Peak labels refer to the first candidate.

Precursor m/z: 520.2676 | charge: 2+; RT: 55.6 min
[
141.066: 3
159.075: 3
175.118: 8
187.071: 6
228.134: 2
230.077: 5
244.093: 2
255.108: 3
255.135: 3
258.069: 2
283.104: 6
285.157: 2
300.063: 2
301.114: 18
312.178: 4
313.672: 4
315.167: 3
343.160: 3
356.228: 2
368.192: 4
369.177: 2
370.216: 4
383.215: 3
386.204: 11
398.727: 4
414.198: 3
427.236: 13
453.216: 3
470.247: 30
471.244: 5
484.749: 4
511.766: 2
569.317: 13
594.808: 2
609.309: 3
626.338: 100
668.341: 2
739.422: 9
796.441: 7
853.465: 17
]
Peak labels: 175.118 y1; 312.178 y2; 383.215 y3; 470.247 y4; 569.317 y5; 626.338 y6; 313.672 y6++; 739.422 y7; 370.216 y7++; 796.441 y8; 398.727 y8++; 853.465 y9; 427.236 y9++; 484.749 y10++; 187.071 b2; 244.093 b3; 301.114 b4; 414.198 b5; 609.309 y6-NH3; 283.104 b4-H2O; 159.075 a2; 386.204 a5; 228.134 int GGI; 230.077 int DGG; 285.157 int GGIG; 315.167 int GVSA; 343.160 int DGGI
Shortlist:
#1 ADGGIGVSAHR (prob. 0.99)
PTMs: none
Formula: C42H70N16O15
Precursor mass error: -0.0 ppm
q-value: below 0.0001
Organism: Ferrimicrobium acidiphilum
Observed mass: 1038.521 Da
Stretches of unproven order: none

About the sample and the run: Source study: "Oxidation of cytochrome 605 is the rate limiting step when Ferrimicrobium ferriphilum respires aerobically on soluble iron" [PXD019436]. The sample was taken from Ferrimicrobium acidiphilum DSM 19497. Recorded for this sample: strain: DSM 19497; material: cells. enzyme=trypsin. Mass spectrometer: Orbitrap Fusion. Fragmentation method: HCD.